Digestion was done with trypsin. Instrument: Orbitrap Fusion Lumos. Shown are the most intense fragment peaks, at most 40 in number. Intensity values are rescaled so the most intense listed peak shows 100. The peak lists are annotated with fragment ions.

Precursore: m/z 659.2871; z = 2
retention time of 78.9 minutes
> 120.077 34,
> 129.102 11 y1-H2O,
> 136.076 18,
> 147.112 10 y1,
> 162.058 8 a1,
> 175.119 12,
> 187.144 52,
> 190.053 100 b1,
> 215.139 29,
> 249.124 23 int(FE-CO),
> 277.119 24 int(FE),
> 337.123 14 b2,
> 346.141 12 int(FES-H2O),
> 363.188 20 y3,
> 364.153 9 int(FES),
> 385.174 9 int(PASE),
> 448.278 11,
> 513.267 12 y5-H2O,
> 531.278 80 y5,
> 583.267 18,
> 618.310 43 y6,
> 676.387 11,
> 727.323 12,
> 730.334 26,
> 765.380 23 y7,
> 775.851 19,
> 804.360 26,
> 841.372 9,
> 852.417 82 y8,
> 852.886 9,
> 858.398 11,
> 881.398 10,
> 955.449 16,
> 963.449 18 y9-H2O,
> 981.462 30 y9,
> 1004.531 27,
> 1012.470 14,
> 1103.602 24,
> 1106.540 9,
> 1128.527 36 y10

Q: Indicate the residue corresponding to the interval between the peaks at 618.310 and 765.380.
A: The gap comes to 147.070. The residue that fits is phenylalanine (F), residue mass 147.068.

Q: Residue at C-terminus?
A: K, that is, lysine.

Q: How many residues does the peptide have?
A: Residue count: 11.

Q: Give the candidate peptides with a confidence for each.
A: (ac)-M(ox)FESFSPASEK
How sure: firm

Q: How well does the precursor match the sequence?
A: Referenced to the computed m/z of 659.2870, the error is +0.1 ppm.

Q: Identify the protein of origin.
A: L-lactate dehydrogenase (g.36670, A0A1B6EQX6, Cuerna arida), residues 1 to 11.